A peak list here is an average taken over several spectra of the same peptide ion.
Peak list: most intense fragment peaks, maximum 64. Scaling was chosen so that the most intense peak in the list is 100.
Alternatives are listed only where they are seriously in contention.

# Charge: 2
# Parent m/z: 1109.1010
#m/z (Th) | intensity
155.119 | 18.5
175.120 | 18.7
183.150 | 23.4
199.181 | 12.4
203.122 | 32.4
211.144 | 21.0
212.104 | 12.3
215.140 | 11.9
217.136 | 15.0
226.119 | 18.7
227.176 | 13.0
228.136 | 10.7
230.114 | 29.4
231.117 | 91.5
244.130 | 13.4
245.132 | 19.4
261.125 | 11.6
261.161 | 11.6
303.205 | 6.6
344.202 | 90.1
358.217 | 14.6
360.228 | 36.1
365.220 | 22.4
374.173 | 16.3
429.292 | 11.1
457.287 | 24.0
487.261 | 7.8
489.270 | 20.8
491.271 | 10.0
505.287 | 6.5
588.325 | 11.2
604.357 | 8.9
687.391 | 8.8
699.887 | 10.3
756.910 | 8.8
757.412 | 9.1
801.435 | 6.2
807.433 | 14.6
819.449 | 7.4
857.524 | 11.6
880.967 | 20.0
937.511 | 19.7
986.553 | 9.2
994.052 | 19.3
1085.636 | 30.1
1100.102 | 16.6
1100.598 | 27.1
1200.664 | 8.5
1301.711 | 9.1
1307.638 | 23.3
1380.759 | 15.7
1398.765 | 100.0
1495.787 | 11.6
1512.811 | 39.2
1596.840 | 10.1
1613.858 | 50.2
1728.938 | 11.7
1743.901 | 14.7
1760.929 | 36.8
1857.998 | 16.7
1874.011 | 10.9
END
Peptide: VMLLFTNPTDVERLVEGGVK, secure
Molecular formula: C99H165N25O30S
Calculated monoisotopic mass: 2216.1875 Da
Intensity explained: 78%
From protein: PTS system mannose-specific EIIAB component (manX, P69797)
Position in protein: 240-259
Taxon: Escherichia coli
Fragment assignments:
y13 1398.765
b2 231.117
b3 344.202
y15 1613.858
y14 1512.811
y16 1760.929
y4 360.228
a2 203.122
y10 1085.636
precursor-NH3^2+ 1100.598
b4 457.287
y5 489.270
y16^2+ 880.967
y17^2+ 937.511
internal ML 245.132
y18^2+ 994.052
b16 1857.998
precursor-H2O^2+ 1100.102
y13-H2O 1380.759
internal ML-CO 217.136
y16-NH3 1743.901
y15^2+ 807.433
internal MLL 358.217
internal LL 227.176
internal LL-CO 199.181
internal NP 212.104
b15 1728.938
y14-NH3 1495.787
internal LF 261.161
y8 857.524
a4 429.292
y17 1874.011
y13^2+ 699.887
y15-NH3 1596.840
y12 1301.711
y14^2+ iso1 757.412
b5 604.357
b6-H2O 687.391
y14^2+ 756.910
y11 1200.664
b7 819.449
y3 303.205
internal MLLF 505.287
b7-H2O 801.435

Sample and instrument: Sample source (organism): Escherichia coli. For these spectra the fragmentation method was HCD.